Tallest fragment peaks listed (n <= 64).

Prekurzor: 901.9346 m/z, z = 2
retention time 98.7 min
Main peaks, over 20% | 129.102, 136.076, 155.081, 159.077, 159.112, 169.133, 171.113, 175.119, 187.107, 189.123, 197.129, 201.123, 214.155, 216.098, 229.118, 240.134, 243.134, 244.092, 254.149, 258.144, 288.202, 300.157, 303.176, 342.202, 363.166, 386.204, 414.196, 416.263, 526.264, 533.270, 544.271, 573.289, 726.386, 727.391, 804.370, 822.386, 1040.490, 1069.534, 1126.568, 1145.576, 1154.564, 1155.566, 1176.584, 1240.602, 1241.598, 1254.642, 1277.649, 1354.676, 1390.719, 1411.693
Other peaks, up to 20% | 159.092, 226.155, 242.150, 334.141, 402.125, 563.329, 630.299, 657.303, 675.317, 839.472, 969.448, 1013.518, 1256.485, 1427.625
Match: SAVSQAMFFASTEGLSVA 90%
Chemical formula: C79H123N19O27S; Calculated monoisotopic mass: 1801.8557 Da; Mass error: -0.6 ppm; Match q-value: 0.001; Protein match: Response regulator receiver protein (Pden_2822, A1B5W2); Residues: 250-267; Protein's organism: Paracoccus denitrificans; Order taken from the database: S1-A2, S4-A6, S11-S16, V17-A18
Fragment assignments:
159.077,b2
171.113,y2-H2O
189.123,y2
240.134,b3-H2O
258.144,b3
300.157,internal-EGL
386.204,internal-AVSQ
526.264,b6-H2O
544.271,b6
657.303,b7-H2O
675.317,b7
804.370,b8-H2O
822.386,b8
969.448,b9
1040.490,b10
1241.598,y12-H2O

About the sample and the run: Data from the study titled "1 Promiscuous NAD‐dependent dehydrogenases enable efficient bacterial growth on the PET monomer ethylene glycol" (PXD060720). Sample organism: Paracoccus denitrificans SD1. Sample conditions: material: cells. Protein digestion was performed with trypsin. MS2 spectra: HCD, acquired on Orbitrap Exploris 480.